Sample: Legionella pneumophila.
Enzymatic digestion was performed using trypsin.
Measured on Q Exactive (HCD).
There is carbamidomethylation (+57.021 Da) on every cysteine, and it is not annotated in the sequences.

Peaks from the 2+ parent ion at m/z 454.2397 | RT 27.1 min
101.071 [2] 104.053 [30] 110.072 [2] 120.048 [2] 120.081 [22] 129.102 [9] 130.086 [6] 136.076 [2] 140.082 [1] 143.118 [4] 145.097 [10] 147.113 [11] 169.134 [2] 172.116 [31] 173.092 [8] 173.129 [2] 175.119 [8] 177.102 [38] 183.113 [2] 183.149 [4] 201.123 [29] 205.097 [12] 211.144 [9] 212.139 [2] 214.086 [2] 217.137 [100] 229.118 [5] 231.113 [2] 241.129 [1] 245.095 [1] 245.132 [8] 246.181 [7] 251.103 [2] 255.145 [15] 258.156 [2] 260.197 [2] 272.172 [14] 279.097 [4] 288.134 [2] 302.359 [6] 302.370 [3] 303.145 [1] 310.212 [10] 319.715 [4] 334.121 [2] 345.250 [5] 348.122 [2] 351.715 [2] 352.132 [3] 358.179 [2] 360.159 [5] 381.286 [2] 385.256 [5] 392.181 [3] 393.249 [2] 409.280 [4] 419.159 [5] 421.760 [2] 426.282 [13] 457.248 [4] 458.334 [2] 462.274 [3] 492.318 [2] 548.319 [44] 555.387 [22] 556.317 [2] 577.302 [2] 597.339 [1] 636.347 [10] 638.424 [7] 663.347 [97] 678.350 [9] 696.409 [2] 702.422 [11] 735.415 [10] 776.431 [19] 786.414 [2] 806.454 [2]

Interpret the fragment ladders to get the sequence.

With m/z 454.2397 and charge 2+, the precursor has a neutral mass of 906.465 Da.

Here is the y series, read from the C-terminus and starting from water plus a proton (19.018):
y1 175.119: +156.101 = R
y2 272.172: +97.053 = P
y3 385.256: +113.084 = L/I
y4 548.319: +163.063 = Y
y5 663.347: +115.028 = D
y6 776.431: +113.084 = L/I
Spacing between the final y ion and MH+: 131.04 = M

Beginning at a proton (1.007), read the b ions from the N-terminus:
b2 245.132: +244.125 = a gap, perhaps F + P, or L/I + M
b3 360.159: +115.027 = D

matched_peptide = MIDYIPR; calculated_mass = 906.463 Da. These steps cannot tell L from I.

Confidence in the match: very high
Labelled peaks: 175.119: y(1) | 272.172: y(2) | 385.256: y(3) | 548.319: y(4) | 663.347: y(5) | 776.431: y(6) | 245.132: b(2) | 360.159: b(3) | 255.145: y(2)-NH3 | 217.137: a(2) | 183.149: int IP-CO | 201.123: int ID-CO | 211.144: int IP | 229.118: int ID | 251.103: int DY-CO | 279.097: int DY | 392.181: int IDY | 104.053: M immonium | 136.076: Y immonium